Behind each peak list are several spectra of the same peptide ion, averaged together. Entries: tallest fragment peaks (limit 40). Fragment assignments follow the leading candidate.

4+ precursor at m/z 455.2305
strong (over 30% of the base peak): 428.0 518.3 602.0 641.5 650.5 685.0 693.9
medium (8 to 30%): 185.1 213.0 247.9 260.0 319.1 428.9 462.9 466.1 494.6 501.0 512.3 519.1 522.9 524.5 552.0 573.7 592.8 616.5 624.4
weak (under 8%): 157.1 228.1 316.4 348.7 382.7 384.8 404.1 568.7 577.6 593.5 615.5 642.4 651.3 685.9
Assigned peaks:
ion	m/z
y5++	316.4
y6++ +H	384.8
y8++ +LY	522.9
y9++ +T	573.7
y9+++	382.7
y10++ +G	602.0
y11++ +P	650.5
y12++ +S	693.9
y14+++ +AI	524.5
b3+ +SC[Carbamidomethyl]A	319.1
y11-H2O++	641.5
b2+ or y4++	247.9
Possible sequences:
- SC[Carbamidomethyl]AISPGTLYHHFISK, very strong, 99%
Theoretical neutral mass: 1816.8930 Da
Backbone bonds with an ion: 9 of 15
Protein: HTH-type transcriptional regulator UidR (uidR, P0ACT6)

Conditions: Organism: Escherichia coli. Note that fragmentation was by CID. Fragment m/z values are accurate only to about 0.5.